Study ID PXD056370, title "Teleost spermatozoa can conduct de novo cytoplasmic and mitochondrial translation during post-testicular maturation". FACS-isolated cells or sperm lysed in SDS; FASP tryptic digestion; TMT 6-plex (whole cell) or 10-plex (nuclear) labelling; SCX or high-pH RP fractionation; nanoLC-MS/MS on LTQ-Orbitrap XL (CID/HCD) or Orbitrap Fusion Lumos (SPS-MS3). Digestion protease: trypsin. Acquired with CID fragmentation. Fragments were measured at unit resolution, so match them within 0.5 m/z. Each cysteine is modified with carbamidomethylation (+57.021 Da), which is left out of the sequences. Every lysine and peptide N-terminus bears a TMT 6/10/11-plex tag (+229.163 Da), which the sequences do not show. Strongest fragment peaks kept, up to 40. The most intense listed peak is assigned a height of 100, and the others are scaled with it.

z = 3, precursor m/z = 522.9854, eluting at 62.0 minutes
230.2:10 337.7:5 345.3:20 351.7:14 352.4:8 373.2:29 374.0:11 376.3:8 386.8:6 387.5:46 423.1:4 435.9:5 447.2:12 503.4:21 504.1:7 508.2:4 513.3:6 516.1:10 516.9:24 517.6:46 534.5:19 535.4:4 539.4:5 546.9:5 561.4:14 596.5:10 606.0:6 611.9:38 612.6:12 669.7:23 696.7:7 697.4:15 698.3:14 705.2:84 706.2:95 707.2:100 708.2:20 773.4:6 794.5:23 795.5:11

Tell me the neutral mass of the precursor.
Computed: 1565.934 Da. Method: (m/z − 1.00728) × 3.

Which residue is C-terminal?
Residue: lysine (K).

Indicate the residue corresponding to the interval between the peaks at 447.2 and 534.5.
Between the peaks lies a gap of 87.3, matching serine (S), for which the residue mass is 87.0.

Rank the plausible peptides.
DKAPYSAK
Conf.: confident, 99%
Other candidates: none found

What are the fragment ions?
{"376.3": "y(1)", "447.2": "y(2)", "534.5": "y(3)", "697.4": "y(4)", "794.5": "y(5)", "611.9": "y(7)²⁺", "345.3": "b(1)", "351.7": "b(2)²⁺", "773.4": "b(3)", "387.5": "b(3)²⁺", "435.9": "b(4)²⁺", "517.6": "b(5)²⁺", "596.5": "b(7)²⁺", "535.4": "y(3) isotope", "795.5": "y(5) isotope"}

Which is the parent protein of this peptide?
High mobility group protein B2 (HMGB2, A0A671UQI4), residues 140 to 147.